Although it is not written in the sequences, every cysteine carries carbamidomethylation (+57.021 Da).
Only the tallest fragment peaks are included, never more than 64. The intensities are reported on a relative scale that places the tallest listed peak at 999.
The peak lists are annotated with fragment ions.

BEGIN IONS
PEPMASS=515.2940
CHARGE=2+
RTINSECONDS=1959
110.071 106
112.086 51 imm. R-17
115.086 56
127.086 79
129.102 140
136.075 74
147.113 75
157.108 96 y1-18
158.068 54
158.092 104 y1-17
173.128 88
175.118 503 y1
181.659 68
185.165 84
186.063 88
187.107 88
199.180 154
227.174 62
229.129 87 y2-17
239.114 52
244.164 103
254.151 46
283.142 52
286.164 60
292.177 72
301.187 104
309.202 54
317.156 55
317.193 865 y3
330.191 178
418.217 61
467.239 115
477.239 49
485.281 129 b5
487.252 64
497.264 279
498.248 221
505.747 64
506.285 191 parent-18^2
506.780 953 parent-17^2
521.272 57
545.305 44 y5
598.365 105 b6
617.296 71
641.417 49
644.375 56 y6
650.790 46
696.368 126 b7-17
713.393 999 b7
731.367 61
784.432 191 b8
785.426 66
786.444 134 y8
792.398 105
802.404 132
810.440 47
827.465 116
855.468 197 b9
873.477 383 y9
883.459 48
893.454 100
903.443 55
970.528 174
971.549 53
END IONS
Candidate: RSAAVLDAAR
Confidence in the match: almost certain
Other candidates: -
Molecular formula: C42H76N16O14
Share of listed intensity explained: 56%
Backbone bonds with an ion: 8 of 9
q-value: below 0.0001
Source protein: Uncharacterized protein Rv3778c (Rv3778c, P9WQ67)
Precursor neutral mass: 1028.573 Da

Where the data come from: Species sampled: Mycobacterium tuberculosis H37Rv. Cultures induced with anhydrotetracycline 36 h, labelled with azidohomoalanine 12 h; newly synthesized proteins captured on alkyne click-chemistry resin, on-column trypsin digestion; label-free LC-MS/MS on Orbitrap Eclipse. The digest was prepared with trypsin. Mass spectrometer: Orbitrap Eclipse.